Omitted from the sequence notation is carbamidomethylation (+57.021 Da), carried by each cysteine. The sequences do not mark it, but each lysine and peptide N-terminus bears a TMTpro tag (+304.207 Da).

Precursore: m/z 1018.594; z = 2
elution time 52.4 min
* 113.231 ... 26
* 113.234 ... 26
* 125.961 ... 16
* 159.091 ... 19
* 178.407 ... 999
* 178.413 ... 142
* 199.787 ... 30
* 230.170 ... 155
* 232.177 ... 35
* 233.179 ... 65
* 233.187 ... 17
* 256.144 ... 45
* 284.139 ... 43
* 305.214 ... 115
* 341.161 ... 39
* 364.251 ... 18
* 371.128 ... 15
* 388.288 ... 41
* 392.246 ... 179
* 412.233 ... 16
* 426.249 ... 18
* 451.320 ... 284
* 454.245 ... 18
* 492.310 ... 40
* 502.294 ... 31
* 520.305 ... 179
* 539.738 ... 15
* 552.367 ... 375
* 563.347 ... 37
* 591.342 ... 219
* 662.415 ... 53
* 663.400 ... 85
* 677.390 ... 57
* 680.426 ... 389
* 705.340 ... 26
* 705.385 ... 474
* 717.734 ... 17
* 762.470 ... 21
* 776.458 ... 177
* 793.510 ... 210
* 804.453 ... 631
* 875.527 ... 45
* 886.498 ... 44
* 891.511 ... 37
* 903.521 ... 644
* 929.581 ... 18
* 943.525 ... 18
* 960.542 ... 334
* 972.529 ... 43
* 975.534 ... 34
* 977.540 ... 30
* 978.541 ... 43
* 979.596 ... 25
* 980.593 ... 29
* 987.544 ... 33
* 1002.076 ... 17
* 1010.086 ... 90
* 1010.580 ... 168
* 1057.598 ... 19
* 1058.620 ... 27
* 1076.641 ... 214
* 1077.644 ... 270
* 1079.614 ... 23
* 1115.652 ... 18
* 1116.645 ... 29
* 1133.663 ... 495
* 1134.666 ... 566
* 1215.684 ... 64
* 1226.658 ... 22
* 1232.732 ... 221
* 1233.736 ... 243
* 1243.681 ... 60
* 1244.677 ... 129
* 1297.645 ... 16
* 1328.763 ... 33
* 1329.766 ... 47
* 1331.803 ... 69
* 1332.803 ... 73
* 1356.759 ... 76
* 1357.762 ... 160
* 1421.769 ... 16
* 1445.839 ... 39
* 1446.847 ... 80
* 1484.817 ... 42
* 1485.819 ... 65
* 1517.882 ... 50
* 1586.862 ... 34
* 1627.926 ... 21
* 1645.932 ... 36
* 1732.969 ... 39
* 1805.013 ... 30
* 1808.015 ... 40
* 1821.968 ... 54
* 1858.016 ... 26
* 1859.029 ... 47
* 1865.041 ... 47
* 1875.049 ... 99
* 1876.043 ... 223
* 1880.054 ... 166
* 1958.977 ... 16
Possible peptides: {"SQANVVGPWIQTK": 0.99}
Mods: only the fixed ones
Formula: C80[13C]14H152N20[15N]4O25
Explained intensity: 70%
Bond coverage: 12 of 12
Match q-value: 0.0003
Protein: Alpha-actinin-4 (ACTN4, O43707)
Location: 656-668
Precursor neutral mass: 2035.173 Da
Specificity: one end was not made by the enzyme
Order not shown by the fragments: none
Annotated peaks:
  159.091 immonium W
  256.144 int. PW-CO
  284.139 int. PW
  305.214 tag ion
  341.161 int. GPW
  364.251 a1
  392.246 b1
  451.320 y1
  454.245 int. GPWI
  492.310 a2
  502.294 b2-H2O
  520.305 b2
  552.367 y2
  563.347 a3
  591.342 b3
  662.415 y3-H2O
  663.400 y3-NH3
  677.390 a4
  680.426 y3
  705.385 b4
  776.458 a5
  793.510 y4
  804.453 b5
  875.527 a6
  886.498 b6-NH3
  903.521 b6
  943.525 b7-NH3
  960.542 b7
  979.596 y5
  980.593 y5 13C
  1010.086 precursor-NH3++
  1010.580 precursor-NH3++ 13C
  1057.598 b8
  1076.641 y6
  1077.644 y6 13C
  1115.652 y7-H2O
  1116.645 y7-NH3
  1133.663 y7
  1134.666 y7 13C
  1215.684 a9
  1226.658 b9-NH3
  1232.732 y8
  1233.736 y8 13C
  1243.681 b9
  1328.763 a10
  1329.766 a10 13C
  1331.803 y9
  1332.803 y9 13C
  1356.759 b10
  1445.839 y10
  1484.817 b11
  1485.819 b11 13C
  1627.926 y12-NH3

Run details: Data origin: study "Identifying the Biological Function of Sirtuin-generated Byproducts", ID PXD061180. The sample material stems from Homo sapiens. Sample details: strain: HCT116; material: cell lysate; extract: soluble fraction after 48-58 °C heat gradient; multiplexed treatments: water control, O-acetyl-ADP-ribose, ADP-ribose, nicotinamide, NAD, AMP (1 mM each). Protease for the digest: trypsin. Tandem mass spectra were obtained on Orbitrap Fusion Lumos by means of HCD fragmentation.